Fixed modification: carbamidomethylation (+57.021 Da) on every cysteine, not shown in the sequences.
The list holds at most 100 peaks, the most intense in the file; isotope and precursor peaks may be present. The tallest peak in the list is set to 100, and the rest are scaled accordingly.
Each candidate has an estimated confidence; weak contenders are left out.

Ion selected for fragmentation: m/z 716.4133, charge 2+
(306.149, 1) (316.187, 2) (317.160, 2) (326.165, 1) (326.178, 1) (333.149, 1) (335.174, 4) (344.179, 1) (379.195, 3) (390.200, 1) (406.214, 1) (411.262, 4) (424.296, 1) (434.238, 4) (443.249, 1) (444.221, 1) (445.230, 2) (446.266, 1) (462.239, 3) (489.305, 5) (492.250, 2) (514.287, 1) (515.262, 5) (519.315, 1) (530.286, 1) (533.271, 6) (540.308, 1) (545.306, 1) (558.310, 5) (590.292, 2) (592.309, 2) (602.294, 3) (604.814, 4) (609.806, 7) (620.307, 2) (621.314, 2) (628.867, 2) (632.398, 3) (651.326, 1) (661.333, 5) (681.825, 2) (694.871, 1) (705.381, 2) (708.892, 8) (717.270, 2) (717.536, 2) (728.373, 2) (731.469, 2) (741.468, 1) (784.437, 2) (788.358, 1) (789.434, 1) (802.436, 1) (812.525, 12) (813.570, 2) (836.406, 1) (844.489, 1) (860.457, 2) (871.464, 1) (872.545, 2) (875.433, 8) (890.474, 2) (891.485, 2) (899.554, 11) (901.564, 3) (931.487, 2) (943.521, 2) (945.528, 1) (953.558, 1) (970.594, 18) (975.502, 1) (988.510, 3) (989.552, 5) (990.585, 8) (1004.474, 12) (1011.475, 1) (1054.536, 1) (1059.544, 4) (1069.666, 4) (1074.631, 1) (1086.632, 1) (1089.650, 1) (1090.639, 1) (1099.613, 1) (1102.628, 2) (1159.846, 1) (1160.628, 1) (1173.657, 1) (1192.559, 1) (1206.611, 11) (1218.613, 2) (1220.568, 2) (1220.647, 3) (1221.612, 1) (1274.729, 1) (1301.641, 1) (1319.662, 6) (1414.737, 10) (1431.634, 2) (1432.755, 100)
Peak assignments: 411.262 internal SPLL | 434.238 a5 | 444.221 b5-H2O | 462.239 b5 | 489.305 y3 | 515.262 b6-H2O | 533.271 b6 | 592.309 a7 | 602.294 b7-H2O | 620.307 b7 | 628.867 y11-NH3 2+ | 812.525 y6 | 899.554 y7 | 943.521 b10 | 953.558 y8-NH3 | 970.594 y8 | 1069.666 y9
Top candidate: GTGFVASPLLK[hydroxyisobutyryl]QK
Assignment confidence: outside chance, 30%
Other candidates: GTGFVASPLLKQK[hydroxyisobutyryl] [outside chance, 10%]; something else [uncertain, 60%]
Localization is not certain.

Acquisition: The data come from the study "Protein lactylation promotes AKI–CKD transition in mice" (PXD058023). Sample origin: Mus musculus. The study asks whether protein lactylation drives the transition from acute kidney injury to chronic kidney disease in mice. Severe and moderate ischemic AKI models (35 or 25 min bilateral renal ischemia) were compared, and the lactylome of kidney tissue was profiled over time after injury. Experimental condition: material: kidney. Digestion protease: trypsin. Recorded on timsTOF Pro. The software merged each recognised isotope cluster into one peak at charge 1.